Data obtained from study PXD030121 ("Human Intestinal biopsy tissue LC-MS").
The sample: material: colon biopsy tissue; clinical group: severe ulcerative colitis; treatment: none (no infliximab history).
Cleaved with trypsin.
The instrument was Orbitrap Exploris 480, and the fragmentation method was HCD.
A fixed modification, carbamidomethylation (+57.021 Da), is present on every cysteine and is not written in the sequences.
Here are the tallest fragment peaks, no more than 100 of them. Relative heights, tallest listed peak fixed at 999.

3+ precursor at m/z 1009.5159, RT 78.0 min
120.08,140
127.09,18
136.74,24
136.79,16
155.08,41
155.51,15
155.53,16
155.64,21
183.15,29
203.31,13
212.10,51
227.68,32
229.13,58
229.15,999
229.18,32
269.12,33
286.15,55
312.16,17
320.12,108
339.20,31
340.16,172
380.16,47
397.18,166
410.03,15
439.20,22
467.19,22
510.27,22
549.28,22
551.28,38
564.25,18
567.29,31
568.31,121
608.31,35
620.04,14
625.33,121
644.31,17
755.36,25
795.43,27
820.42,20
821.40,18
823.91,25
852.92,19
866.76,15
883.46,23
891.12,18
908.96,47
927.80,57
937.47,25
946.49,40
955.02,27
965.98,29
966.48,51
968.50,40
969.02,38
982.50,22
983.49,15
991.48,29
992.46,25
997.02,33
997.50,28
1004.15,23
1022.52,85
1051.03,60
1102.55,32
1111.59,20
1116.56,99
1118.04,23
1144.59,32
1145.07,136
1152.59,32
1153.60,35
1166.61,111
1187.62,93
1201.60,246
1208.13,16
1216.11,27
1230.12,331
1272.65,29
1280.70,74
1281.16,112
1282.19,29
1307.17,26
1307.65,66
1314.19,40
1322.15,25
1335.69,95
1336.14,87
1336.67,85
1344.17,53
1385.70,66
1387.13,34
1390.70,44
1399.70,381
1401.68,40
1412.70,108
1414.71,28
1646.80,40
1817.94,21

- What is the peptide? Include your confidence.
  GDFFPPERPQQLPHGLGGIGMGLGPGGQPI (99%)

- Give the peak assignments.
  120.08 → imm(F)
127.09 → internal-GP-CO
155.08 → internal-GP
212.10 → internal-GPG
229.15 → y2
269.12 → internal-GPGG
286.15 → internal-ER
320.12 → b3
339.20 → y3-H2O
340.16 → internal-PGGQ
439.20 → a4
467.19 → b4
551.28 → y6-NH3
564.25 → b5
568.31 → y6
608.31 → y7-NH3
625.33 → y7
795.43 → y9
823.91 → b14^2+
908.96 → b16^2+
937.47 → b17^2+
965.98 → b18^2+
966.48 → y11-NH3
983.49 → y11
1022.52 → b19^2+
1051.03 → b20^2+
1116.56 → b21^2+
1145.07 → b22^2+
1153.60 → y13
1201.60 → b23^2+
1230.12 → b24^2+
1280.70 → y26^2+
1307.17 → b26^2+
1390.70 → b28-H2O^2+
1399.70 → b28^2+
1412.70 → b12
1646.80 → b14

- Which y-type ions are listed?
  y2, y6, y7, y9, y11, y13 and y26.

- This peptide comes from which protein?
  Heterogeneous nuclear ribonucleoprotein M (HNRNPM, P52272), residues 286 to 315.

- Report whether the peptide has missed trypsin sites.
  There are none.

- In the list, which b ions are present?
  b3, b4, b5, b12, b14, b16, b17, b18, b19, b20, b21, b22, b23, b24, b26 and b28.